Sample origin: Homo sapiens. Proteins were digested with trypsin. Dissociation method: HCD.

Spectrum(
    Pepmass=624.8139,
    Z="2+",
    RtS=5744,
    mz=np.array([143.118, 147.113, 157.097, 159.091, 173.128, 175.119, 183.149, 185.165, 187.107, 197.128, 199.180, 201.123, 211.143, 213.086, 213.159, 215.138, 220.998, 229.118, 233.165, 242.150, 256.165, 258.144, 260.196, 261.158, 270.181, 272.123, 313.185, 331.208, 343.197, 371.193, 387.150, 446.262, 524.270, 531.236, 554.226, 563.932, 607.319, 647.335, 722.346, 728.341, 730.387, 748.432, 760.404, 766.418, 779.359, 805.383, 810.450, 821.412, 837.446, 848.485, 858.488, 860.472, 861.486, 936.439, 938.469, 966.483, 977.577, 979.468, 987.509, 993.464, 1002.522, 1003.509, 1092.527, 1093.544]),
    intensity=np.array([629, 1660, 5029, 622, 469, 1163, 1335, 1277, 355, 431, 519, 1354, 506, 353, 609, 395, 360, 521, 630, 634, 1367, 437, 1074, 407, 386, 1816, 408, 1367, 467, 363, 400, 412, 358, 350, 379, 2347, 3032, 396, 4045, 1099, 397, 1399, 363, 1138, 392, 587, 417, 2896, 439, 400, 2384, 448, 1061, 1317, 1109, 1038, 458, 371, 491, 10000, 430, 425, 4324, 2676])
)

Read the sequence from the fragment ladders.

The neutral mass calculated from the precursor m/z 624.8139 and charge 2+ is 1247.613 Da.

With water plus a proton (19.018) as the starting point, the y ladder from the C-terminus reads:
y1 175.119: +156.101 = R
y? 331.208: +156.089 = a mass that would fit R, or G + V
y? 607.319: +276.111 = a mass that would fit E + F
y? 722.346: +115.027 = D
y? 821.412: +99.066 = V
y? 936.439: +115.027 = D
y? 993.464: +57.025 = G
y? 1092.527: +99.063 = V
Gap from the last y ion to MH+: 156.09 = a mass that would fit R, or G + V

The b series is read from the N-terminus and starts from a proton (1.007):
b? 157.097: +156.090 = a mass that would fit R, or G + V
b? 256.165: +99.068 = V
b? 313.185: +57.020 = G

That gives (156.090 Da)VGDVD(276.111 Da)(156.089 Da)R; these steps do not settle the rest.

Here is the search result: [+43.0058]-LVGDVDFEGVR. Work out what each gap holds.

156.090 Da is [+43.0058]-L, whose residues add up to 156.090.
276.111 Da is FE, whose residues add up to 276.111.
156.089 Da is GV, whose residues add up to 156.090.
The peptide's calculated mass is 1247.615 Da.

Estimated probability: 0.99
Identified fragments: b1 = 157.10 | y1 = 175.12 | b2 = 256.17 | int(VGD) = 272.12 | b3 = 313.19 | y3 = 331.21 | int(VGDV) = 371.19 | int(GDVD) = 387.15 | y5 = 607.32 | y6 = 722.35 | y7 = 821.41 | y8 = 936.44 | y9 = 993.46 | y10 = 1092.53